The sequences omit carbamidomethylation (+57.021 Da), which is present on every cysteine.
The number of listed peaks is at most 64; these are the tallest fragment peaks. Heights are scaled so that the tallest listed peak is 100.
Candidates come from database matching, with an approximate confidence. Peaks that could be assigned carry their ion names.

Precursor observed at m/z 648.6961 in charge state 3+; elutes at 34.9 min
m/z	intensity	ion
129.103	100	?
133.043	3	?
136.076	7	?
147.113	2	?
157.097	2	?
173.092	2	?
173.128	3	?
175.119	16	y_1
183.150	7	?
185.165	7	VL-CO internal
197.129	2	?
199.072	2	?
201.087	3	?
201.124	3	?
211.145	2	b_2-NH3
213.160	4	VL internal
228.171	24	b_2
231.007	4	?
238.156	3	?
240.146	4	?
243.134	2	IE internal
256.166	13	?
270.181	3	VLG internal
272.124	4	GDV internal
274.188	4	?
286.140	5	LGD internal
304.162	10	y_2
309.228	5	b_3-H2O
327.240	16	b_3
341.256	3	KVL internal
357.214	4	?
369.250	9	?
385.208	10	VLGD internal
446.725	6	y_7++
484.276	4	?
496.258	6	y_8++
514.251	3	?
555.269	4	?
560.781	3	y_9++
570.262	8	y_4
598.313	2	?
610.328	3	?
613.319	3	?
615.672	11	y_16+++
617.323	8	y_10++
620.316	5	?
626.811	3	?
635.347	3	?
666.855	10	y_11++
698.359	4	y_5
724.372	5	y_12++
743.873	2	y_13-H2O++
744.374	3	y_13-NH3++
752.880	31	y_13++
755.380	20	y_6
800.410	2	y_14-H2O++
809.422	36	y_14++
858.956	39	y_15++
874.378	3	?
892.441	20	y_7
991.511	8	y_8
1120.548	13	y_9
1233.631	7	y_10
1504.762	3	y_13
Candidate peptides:
1. VKVLGDVIEVHGKHEER [almost certain]
Formula: C85H142N26O26
Monoisotopic mass: 1943.0589 Da
Matched intensity: 63%
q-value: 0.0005
Protein: Alpha-crystallin B chain (CRYAB, P02511)
Location: 91-107
Neutral mass: 1943.066 Da
Order not shown by the fragments: H14-E15

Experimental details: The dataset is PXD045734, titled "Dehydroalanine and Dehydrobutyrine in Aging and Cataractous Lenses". Species of origin: Homo sapiens. Recorded for this sample: material: lens fiber cells; extract: urea-insoluble fraction; lens region: outer nucleus. Digestion enzyme: trypsin. The measurements used Q Exactive as the mass spectrometer and HCD for fragmentation.